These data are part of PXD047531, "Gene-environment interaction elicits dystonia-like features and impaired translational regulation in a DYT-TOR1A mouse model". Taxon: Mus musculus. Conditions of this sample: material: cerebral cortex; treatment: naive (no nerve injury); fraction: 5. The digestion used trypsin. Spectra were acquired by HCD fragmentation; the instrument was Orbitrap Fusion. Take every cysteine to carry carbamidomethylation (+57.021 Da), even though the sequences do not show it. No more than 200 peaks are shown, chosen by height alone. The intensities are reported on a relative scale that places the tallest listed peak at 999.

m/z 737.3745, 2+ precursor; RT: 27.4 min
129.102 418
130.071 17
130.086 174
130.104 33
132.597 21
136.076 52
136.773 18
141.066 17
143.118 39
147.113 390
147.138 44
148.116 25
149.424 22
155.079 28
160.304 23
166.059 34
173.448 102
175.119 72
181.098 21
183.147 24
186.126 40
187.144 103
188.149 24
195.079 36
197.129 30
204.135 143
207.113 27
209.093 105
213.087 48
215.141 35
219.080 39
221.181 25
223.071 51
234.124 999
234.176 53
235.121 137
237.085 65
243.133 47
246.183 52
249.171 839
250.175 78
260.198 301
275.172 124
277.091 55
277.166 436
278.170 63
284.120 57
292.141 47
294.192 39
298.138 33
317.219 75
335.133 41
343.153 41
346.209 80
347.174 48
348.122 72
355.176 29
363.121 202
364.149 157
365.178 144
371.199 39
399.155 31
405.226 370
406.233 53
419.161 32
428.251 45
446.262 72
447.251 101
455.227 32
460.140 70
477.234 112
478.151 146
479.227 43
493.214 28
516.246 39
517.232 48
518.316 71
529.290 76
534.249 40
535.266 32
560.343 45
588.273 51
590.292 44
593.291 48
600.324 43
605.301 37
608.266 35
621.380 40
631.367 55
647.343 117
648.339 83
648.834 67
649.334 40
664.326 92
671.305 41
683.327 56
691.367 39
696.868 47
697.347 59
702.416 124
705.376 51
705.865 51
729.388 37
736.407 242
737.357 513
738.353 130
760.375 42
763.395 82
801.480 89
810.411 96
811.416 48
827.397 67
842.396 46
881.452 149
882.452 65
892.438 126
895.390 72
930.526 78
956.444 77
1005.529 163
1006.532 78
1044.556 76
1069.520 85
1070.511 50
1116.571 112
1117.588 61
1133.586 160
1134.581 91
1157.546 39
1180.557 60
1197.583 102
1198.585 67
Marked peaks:
a2 249.171
b2 277.166
y1-H2O 129.102
y1 147.113
b3 405.226
y1-NH3 130.086
y9-CH4SO 1005.529
y10-CH4SO 1133.586
int(EYA) 364.149
b7 881.452
y8-CH4SO 892.438
b5 647.343
int(IEYA) 477.234
y10 1197.583
b6 810.411
y6 664.326
y10-CH4SO M+1 1134.581
y9 1069.520
y7-CH4SO 763.395
y9-CH4SO M+1 1006.532
a2 M+1 250.175
y8 956.444
y3 317.219
y4 446.262
int(AM[Oxidation]E) 348.122
b4 518.316
y10 M+1 1198.585
y7 827.397
b7 M+1 882.452
b2 M+1 278.170
y10-NH3 1180.557
b3 M+1 406.233
y2 246.183
Imm-Y 136.076
prec-CH4SO^2+ 705.376
y5 593.291
b6 M+1 811.416
y4-H2O 428.251
y10-H2O^2+ 590.292
b9 1157.546
y1-H2O M+1 130.104
y9^2+ 535.266
int(AM[Oxidation]EA) 419.161
y1 M+1 148.116
Proposed peptide: [Delta:H(2)C(2)]-IHQIEYAM[Oxidation]EAVK
Match probability: 90%
Mass error: +0.7 ppm; Intensity explained: 45%; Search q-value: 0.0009; Organism: Mus musculus; Precursor neutral mass: 1472.734 Da